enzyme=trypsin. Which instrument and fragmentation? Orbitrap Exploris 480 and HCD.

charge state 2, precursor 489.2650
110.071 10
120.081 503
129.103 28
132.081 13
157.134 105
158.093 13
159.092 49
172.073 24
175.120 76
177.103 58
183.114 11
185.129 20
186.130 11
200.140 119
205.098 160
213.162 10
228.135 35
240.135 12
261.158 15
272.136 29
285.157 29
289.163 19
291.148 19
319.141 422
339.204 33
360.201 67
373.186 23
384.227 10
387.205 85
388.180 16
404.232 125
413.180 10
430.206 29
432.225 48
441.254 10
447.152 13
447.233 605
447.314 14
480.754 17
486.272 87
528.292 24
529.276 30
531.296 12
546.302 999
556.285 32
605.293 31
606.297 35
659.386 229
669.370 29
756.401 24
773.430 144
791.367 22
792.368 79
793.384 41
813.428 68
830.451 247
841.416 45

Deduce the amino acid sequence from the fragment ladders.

Precursor m/z 489.2650, charge 2+, neutral mass 976.515 Da.

From the C-terminus, the y series, with water plus one proton (19.018) as its origin:
y1 175.120: +156.102 = R
y2 289.163: +114.043 = N
y3 360.201: +71.038 = A
y4 447.233: +87.032 = S
y5 546.302: +99.069 = V
y6 659.386: +113.084 = L/I
y7 773.430: +114.044 = N
y8 830.451: +57.021 = G
Last y -> MH+ (whole peptide): 147.07 = F

b ladder, read from the N-terminal end, beginning with a proton (1.007):
b2 205.098: +204.091 = a gap (could be F + G, in either order)
b3 319.141: +114.043 = N
b4 432.225: +113.084 = L/I
b5 531.296: +99.071 = V

The peptide matched here is FGNIVSANR; its mass is calculated as 976.509 Da. The ladders do not distinguish L from I.

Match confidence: very strong, 99%
What each peak is:
120.081	imm F
158.093	y1-NH3
172.073	internal GN
175.120	y1
177.103	a2
200.140	internal NI-CO
205.098	b2
213.162	internal IV
228.135	internal NI
272.136	y2-NH3
285.157	internal GNI
289.163	y2
291.148	a3
319.141	b3
360.201	y3
384.227	internal GNIV
404.232	a4
430.206	y4-NH3
432.225	b4
447.233	y4
480.754	parent-NH3^2
528.292	y5-H2O
529.276	y5-NH3
531.296	b5
546.302	y5
659.386	y6
756.401	y7-NH3
773.430	y7
813.428	y8-NH3
830.451	y8